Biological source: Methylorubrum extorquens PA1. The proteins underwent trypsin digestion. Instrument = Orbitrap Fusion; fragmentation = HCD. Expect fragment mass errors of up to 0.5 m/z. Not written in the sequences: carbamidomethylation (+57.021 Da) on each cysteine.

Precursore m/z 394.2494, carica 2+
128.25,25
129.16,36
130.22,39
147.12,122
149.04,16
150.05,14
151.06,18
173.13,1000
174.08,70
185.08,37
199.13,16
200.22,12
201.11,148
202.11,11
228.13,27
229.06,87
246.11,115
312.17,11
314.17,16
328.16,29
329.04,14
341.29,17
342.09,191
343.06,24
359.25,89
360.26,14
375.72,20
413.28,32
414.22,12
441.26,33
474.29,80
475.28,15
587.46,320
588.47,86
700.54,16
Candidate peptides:
1) SLLDLVK (95%)
Modified residues: none | Chemical formula: C36H66N8O11 | Calculated mass: 786.4851 Da | Precursor error: -1.1 ppm | Intensity explained: 74% | Backbone bonds with an ion: 5 of 6 | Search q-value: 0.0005 | Measured neutral mass: 786.484 Da | Order taken from the database: S1-L2
Ion assignments: 173.13 a2; 587.46 y5; 201.11 b2; 147.12 y1; 246.11 y2; 359.25 y3; 588.47 y5 13C; 474.29 y4; 130.22 y1-NH3; 129.16 y1-H2O; 228.13 y2-H2O; 475.28 y4 13C; 360.26 y3 13C